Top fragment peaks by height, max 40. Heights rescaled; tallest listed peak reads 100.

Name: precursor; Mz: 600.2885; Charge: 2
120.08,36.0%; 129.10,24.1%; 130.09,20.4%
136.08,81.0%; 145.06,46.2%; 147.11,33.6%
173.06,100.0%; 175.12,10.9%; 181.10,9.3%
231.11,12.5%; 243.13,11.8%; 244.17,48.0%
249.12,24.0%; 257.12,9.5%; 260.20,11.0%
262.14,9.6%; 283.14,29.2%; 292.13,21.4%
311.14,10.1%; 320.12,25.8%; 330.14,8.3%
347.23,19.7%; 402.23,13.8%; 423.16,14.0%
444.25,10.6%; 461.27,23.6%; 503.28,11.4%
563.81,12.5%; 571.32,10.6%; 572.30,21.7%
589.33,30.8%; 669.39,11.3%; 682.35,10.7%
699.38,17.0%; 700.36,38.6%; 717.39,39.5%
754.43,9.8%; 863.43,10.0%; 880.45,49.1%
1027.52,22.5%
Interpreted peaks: 120.08 -> Imm-F, 129.10 -> y1-H2O, 130.09 -> y1-NH3, 136.08 -> Imm-Y, 145.06 -> a1, 147.11 -> y1, 173.06 -> b1, 257.12 -> int. QQ, 260.20 -> y2, 283.14 -> int. FY-CO, 292.13 -> a2, 311.14 -> int. FY, 320.12 -> b2, 330.14 -> int. QNS, 347.23 -> y3, 444.25 -> y4-NH3, 461.27 -> y4, 571.32 -> y5-H2O, 572.30 -> y5-NH3, 589.33 -> y5, 699.38 -> y6-H2O, 700.36 -> y6-NH3, 717.39 -> y6, 863.43 -> y7-NH3, 880.45 -> y7, 1027.52 -> y8
Possible identities:
1) [Carbamyl]-EFYQQNSLK [99%]
PTMs: carbamylation on the N-terminus | Chemical formula: C53H78N14O18 | Calculated monoisotopic mass: 1198.5619 Da | Intensity explained: 78% | Residues whose order the peaks leave open: none

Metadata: The sample was obtained from Homo sapiens. Sample conditions: clinical group: histologically normal; time: adult; material: monocytes; extract: basic reversed-phase peptide fractionation; method: basic reversed-phase fractionation, LTQ Orbitrap Elite; fraction: 23. Fragmentation type: HCD.